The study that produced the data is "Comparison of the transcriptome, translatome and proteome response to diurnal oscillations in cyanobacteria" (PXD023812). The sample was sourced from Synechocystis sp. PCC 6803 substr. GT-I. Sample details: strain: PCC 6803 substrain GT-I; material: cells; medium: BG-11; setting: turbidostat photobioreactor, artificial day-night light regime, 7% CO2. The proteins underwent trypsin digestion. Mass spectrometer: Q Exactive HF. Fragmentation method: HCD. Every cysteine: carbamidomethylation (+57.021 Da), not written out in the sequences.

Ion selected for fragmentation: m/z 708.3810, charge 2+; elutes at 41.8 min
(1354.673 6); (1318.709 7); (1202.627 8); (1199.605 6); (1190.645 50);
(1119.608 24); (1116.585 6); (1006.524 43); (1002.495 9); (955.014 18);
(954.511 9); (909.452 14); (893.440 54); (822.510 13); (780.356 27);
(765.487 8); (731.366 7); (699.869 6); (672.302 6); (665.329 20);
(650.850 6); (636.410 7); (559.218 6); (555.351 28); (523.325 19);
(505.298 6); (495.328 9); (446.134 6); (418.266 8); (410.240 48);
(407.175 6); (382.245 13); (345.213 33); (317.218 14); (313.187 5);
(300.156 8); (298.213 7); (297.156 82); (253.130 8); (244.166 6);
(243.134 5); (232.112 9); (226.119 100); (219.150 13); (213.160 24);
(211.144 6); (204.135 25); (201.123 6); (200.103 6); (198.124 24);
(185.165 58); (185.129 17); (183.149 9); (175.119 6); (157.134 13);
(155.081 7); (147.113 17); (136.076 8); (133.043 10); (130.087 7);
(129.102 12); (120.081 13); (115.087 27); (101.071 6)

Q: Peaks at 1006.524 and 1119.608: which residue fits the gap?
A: The distance between the peaks is 113.084, which fits the residue mass of leucine or isoleucine (L/I), 113.084.

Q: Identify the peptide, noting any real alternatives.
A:
1. PQALIIDCSTIGK (confidence 99%)

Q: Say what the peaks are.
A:
- Q immonium, 101.071
- y1-H2O, 129.102
- y1-NH3, 130.087
- C(cam) immonium, 133.043
- y1, 147.113
- AL-CO internal, 157.134
- AL internal, 185.129
- a2, 198.124
- QA internal, 200.103
- y2, 204.135
- b2, 226.119
- b3, 297.156
- ALI internal, 298.213
- QAL internal, 313.187
- y3, 317.218
- a4, 382.245
- b4, 410.240
- y4, 418.266
- a5, 495.328
- y5, 505.298
- b5, 523.325
- b6, 636.410
- y12-H2O 2+, 650.850
- y6, 665.329
- prec-NH3 2+, 699.869
- y7, 780.356
- y8, 893.440
- y9, 1006.524
- y10, 1119.608
- y11, 1190.645
- y12, 1318.709

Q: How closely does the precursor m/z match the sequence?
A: m/z (calc) = 708.3818; error = -1.1 ppm.

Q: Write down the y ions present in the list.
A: y1, y2, y3, y4, y5, y6, y7, y8, y9, y10, y11 and y12.

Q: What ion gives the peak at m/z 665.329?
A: For m/z 665.329, the assignment is y6: the last 6 residues (CSTIGK), charge 1+.

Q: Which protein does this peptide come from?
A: Uncharacterized oxidoreductase slr0229 (slr0229, Q55702), residues 91 to 103.